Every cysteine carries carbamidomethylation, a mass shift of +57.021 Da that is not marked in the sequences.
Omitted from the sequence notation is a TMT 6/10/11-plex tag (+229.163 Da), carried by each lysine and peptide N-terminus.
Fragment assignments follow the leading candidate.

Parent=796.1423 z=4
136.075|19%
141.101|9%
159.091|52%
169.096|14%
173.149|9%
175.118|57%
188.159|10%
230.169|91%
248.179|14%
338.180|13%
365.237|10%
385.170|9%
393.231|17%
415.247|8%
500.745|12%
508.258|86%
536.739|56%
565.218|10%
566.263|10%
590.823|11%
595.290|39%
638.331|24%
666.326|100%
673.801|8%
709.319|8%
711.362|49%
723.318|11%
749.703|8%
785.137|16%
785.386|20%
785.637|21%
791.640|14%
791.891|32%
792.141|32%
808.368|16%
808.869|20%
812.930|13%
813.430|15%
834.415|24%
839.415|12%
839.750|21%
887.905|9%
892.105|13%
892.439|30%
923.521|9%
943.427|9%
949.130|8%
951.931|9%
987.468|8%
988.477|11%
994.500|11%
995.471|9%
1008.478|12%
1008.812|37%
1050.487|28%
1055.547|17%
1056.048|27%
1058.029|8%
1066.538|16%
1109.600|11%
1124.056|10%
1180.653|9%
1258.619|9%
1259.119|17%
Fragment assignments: -
Sequences that fit: no peptide assigned
Precursor neutral mass: 3180.540 Da

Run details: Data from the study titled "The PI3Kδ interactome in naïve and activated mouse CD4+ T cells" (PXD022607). Organism of origin: Mus musculus. Experimental condition: material: CD4+ T cell blasts; extract: streptavidin affinity purification; mixed: p110δ-AviTag vs control pull-down, unstimulated vs TCR-stimulated. Digestion of the proteins employed trypsin. The measurements used Q Exactive Plus as the mass spectrometer and HCD for fragmentation.